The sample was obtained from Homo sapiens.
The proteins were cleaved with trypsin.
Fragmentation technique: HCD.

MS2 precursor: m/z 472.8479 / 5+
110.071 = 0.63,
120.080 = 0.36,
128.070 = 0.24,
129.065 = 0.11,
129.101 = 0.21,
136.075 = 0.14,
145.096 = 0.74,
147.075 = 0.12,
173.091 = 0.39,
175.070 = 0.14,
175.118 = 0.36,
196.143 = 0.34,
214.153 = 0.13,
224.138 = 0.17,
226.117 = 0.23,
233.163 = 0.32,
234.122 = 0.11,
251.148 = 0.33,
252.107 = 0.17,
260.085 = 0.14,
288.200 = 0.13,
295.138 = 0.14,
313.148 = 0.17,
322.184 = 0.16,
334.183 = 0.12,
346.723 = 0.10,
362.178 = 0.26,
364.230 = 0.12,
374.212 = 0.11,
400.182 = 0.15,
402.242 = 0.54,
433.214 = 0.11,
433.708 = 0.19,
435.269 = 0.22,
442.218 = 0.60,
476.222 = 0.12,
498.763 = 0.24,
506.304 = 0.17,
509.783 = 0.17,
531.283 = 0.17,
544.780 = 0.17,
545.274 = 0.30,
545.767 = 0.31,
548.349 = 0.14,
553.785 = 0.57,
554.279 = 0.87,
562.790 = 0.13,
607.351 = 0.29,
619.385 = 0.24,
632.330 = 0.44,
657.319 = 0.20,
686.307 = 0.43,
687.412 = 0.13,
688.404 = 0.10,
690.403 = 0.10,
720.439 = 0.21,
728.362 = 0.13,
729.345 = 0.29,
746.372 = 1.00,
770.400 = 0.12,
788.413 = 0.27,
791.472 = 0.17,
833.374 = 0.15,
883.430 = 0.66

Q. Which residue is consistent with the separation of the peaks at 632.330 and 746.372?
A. Gap of 114.042 observed, consistent with residue mass 114.043 for asparagine (N).

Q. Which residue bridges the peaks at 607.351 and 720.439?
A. With a residue mass of 113.084, leucine or isoleucine (L/I) matches the gap of 113.088.

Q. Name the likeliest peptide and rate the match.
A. {"TALLHALASSDGVQIHNTENIR": 0.99}

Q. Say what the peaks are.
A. 175.118 is y1, 288.200 is y2, 402.242 is y3, 531.283 is y4, 632.330 is y5, 746.372 is y6, 883.430 is y7, 442.218 is y7++, 498.763 is y8++, 562.790 is y9++, 173.091 is b2, 607.351 is b6, 720.439 is b7, 791.472 is b8, 728.362 is y6-H2O, 729.345 is y6-NH3, 433.214 is y7-H2O++, 433.708 is y7-NH3++, 553.785 is y9-H2O++, 554.279 is y9-NH3++, 145.096 is a2, 147.075 is internal-SS-CO, 175.070 is internal-SS, 251.148 is internal-LH, 252.107 is internal-HN, 260.085 is internal-SDG, 322.184 is internal-LHA, 364.230 is internal-LLH, 400.182 is internal-DGVQ, 435.269 is internal-ALLH, 110.071 is imm H

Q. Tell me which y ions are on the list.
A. y1, y2, y3, y4, y5, y6, y7, y8 and y9.

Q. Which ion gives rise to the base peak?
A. The ion observed at m/z 746.372 is y6. It represents the last 6 residues (NTENIR), charge 1+.

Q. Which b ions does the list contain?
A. b2, b6, b7 and b8.